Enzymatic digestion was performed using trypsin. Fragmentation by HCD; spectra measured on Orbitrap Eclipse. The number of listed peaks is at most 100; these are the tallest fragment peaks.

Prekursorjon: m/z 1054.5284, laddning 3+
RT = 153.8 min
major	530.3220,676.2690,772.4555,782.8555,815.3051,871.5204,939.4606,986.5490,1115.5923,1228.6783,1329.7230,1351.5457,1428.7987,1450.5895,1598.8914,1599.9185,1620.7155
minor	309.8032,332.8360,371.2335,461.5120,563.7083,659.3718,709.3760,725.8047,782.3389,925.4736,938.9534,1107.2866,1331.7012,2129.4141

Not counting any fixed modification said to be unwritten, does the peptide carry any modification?
No, none to report.

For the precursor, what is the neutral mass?
By the relation M = (m/z − 1.00728) × 3, M is 3160.563 Da.

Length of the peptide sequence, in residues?
28 residues.

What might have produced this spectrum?
VNNEGEGDPFYEVLGLVTLEDVIEEIIR
Confidence in the match: confident

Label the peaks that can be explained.
530.3220 y4; 659.3718 y5; 772.4555 y6; 871.5204 y7; 986.5490 y8; 1115.5923 y9; 1228.6783 y10; 1329.7230 y11; 1428.7987 y12; 1598.8914 y14; 815.3051 b8; 1351.5457 b12; 1450.5895 b13; 1620.7155 b15

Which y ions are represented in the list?
y4, y5, y6, y7, y8, y9, y10, y11, y12 and y14.